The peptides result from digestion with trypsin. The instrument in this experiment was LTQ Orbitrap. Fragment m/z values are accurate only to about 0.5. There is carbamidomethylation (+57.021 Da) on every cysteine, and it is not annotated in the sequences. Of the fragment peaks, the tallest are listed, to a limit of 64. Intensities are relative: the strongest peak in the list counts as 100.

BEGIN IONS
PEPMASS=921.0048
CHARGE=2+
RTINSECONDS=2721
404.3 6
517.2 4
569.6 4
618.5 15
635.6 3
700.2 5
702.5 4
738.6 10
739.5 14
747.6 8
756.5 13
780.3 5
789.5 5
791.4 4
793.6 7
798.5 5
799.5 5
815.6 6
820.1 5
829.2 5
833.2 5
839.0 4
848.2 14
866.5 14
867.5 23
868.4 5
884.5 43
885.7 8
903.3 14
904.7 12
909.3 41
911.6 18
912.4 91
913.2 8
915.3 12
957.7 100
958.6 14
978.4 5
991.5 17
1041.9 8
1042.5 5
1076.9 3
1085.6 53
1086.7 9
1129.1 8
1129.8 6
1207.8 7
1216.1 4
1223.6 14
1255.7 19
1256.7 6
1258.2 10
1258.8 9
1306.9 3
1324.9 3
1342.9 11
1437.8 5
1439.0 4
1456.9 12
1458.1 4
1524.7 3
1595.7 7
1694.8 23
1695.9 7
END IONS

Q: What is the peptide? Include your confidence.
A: ALAENSGLQPIETLSAVK
Confidence: confident, 99%
Close rivals: none found

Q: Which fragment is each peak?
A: 404.3: y4 | 618.5: y6 | 739.5: b8-NH3 | 747.6: y7 | 756.5: b8 | 793.6: y15++ | 820.1: y16-H2O++ | 829.2: y16++ | 866.5: b9-H2O | 867.5: b9-NH3 | 868.4: b9-NH3 M+1 | 884.5: b9 | 912.4: p-H2O++ | 957.7: y9 | 958.6: y9 M+1 | 1085.6: y10 | 1086.7: y10 M+1 | 1223.6: b12 | 1255.7: y12 | 1256.7: y12 M+1 | 1306.9: b13-H2O | 1342.9: y13 | 1437.8: b14 | 1456.9: y14 | 1694.8: b17 | 1695.9: b17 M+1

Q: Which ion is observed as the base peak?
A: m/z 957.7 is labelled y9, which refers to the last 9 residues (PIETLSAVK), charge 1+.

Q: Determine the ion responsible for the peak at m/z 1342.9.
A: The annotation at m/z 1342.9 is y13, which stands for the last 13 residues (SGLQPIETLSAVK), charge 1+.

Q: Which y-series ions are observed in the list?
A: y4, y6, y7, y9, y10, y12, y13, y14, y15 and y16.